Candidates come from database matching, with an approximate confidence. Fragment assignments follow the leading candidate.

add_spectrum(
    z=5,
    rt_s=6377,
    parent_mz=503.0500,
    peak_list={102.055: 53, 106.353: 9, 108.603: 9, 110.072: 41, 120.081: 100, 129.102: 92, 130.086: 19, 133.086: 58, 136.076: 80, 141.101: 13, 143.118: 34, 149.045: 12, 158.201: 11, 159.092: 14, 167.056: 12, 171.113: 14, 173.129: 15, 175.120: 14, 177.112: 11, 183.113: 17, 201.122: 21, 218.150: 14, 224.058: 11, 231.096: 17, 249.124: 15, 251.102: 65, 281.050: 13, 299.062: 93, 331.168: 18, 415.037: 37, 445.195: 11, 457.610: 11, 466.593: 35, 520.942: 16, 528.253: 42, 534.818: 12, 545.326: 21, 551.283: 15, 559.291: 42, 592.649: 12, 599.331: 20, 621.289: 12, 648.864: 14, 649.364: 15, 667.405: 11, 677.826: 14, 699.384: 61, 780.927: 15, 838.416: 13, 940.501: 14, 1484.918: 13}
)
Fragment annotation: 175.120 -> y(1) | 667.405 -> y(5) | 940.501 -> y(7) | 534.818 -> y(8)²⁺ | 599.331 -> y(9)²⁺ | 648.864 -> y(10)²⁺ | 699.384 -> y(11)²⁺ | 466.593 -> y(11)³⁺ | 780.927 -> y(12)²⁺ | 520.942 -> y(12)³⁺ | 838.416 -> y(13)²⁺ | 559.291 -> y(13)³⁺ | 249.124 -> b(2) | 102.055 -> imm(E) | 110.072 -> imm(H) | 120.081 -> imm(F) | 136.076 -> imm(Y) | 649.364 -> y(10)²⁺ 13C
Sequence: FTTEEEVDYTVEKC(+57.02)IQHVKR
Probability correct: 0.99
Cleavages seen: 10 of 19; Protein match: Cysteine desulfurase (NFS1, Q9Y697); Protein's organism: Homo sapiens; Neutral mass: 2510.214 Da

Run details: The sample analysed here came from Homo sapiens. The study maps proteome changes in primary human peripheral blood mononuclear cells after inflammatory stimulation and after additional treatment with the anti-inflammatory drug dexamethasone. This dataset holds only the cytoplasmic protein fractions of stimulated, dexamethasone-treated cells from three donors, each measured in several runs. Digestion protease: trypsin. Fragmentation mode: HCD.